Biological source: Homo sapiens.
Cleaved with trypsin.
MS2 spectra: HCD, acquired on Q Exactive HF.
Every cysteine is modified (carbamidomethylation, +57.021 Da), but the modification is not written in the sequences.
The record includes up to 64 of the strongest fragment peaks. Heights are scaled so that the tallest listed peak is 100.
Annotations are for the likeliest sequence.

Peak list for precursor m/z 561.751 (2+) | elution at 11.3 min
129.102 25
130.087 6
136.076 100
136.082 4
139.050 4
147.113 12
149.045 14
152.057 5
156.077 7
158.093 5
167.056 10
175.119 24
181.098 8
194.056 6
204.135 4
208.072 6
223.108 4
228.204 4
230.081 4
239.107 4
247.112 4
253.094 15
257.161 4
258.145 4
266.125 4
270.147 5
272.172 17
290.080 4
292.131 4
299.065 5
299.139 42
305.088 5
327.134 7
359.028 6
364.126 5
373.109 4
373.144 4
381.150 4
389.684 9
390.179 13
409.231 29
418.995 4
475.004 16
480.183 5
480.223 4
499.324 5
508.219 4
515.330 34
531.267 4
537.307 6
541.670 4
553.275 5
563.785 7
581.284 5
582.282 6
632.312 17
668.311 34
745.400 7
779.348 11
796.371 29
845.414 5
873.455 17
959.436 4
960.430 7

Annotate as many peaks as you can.
* 175.119 = y(1)
* 272.172 = y(2)
* 409.231 = y(3)
* 581.284 = y(5)
* 668.311 = y(6)
* 796.371 = y(7)
* 959.436 = y(8)
* 480.223 = y(8)^2+
* 327.134 = b(2)
* 158.093 = y(1)-NH3
* 779.348 = y(7)-NH3
* 389.684 = y(7)-H2O^2+
* 390.179 = y(7)-NH3^2+
* 299.139 = a(2)
* 253.094 = int. DH
* 292.131 = int. YQ
* 136.076 = immonium Y

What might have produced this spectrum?
YYQSGDHPR (99%)

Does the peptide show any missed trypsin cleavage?
Zero.

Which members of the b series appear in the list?
b2.

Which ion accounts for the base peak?
Peak at m/z 136.076, assigned immonium Y: the immonium ion of tyrosine.